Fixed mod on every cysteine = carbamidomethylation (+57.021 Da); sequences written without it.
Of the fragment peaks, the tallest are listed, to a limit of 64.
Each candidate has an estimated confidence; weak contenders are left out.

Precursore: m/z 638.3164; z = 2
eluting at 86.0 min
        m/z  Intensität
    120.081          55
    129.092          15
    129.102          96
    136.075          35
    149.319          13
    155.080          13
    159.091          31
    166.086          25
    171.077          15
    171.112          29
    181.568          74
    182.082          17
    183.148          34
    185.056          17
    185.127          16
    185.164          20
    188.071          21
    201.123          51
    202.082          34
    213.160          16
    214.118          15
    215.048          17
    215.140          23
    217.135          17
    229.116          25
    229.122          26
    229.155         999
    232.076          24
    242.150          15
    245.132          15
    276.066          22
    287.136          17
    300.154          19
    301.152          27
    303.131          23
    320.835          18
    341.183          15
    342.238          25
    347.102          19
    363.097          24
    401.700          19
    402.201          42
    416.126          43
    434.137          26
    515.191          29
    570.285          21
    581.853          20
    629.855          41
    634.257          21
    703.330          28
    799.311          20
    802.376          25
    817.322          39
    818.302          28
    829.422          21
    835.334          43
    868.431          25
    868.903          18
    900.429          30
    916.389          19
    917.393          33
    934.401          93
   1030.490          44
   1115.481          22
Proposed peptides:
1. ACDSVTSNVLPL 99%
Modifications: only the fixed ones
Molecular formula: C53H90N14O20S
Matched intensity: 61%
Backbone bonds with an ion: 7 of 11
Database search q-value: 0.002
Protein's organism: Homo sapiens
Ions assigned: 185.164 int VL-CO | 201.123 int VT | 202.082 int SN | 213.160 int VL | 214.118 int NV | 229.155 y2 | 232.076 b2 | 276.066 int CD | 301.152 int SNV | 303.131 int TSN | 342.238 y3 | 347.102 b3 | 363.097 int CDS | 402.201 int VTSN | 416.126 b4-H2O | 434.137 b4 | 515.191 b5-H2O | 634.257 b6 | 817.322 b8-H2O | 818.302 b8-NH3 | 835.334 b8 | 916.389 b9-H2O | 934.401 b9

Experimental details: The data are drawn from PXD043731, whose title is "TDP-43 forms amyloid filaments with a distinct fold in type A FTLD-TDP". Biological source: Homo sapiens. The peptides come from proteins digested with chymotrypsin. Spectra were recorded on Orbitrap Eclipse using HCD fragmentation.